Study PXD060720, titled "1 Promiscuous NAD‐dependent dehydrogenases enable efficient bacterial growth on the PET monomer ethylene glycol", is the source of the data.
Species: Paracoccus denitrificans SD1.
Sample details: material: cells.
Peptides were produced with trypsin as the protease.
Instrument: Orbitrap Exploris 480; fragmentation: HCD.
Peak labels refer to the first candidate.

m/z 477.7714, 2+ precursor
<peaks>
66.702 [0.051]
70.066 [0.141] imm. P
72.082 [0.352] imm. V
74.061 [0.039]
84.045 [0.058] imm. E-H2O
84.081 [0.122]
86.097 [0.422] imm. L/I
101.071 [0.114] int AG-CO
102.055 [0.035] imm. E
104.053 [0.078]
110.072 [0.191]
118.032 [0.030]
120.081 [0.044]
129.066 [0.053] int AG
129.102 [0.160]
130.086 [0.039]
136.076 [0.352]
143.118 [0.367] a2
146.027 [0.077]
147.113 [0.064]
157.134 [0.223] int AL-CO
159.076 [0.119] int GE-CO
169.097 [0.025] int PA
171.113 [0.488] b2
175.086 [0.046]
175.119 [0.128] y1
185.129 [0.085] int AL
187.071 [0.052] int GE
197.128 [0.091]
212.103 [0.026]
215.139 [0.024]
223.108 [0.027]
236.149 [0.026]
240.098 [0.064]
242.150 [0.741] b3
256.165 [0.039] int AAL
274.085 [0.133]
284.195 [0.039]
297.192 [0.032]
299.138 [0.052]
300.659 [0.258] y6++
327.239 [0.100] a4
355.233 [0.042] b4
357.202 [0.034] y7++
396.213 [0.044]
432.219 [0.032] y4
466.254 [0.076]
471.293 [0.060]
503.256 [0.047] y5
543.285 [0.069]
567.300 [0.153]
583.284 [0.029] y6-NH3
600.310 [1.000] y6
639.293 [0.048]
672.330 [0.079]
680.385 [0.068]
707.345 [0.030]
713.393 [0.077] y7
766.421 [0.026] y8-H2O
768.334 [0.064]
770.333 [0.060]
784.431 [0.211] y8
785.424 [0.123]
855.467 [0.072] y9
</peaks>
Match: VAALPAAGER (very high)
Molecular formula: C41H71N13O13; Theoretical neutral mass: 953.5294 Da; Precursor error: -1.2 ppm; Source protein: Uncharacterized protein (Pden_3850, A1B8S2); Species: Paracoccus denitrificans; Precursor neutral mass: 953.528 Da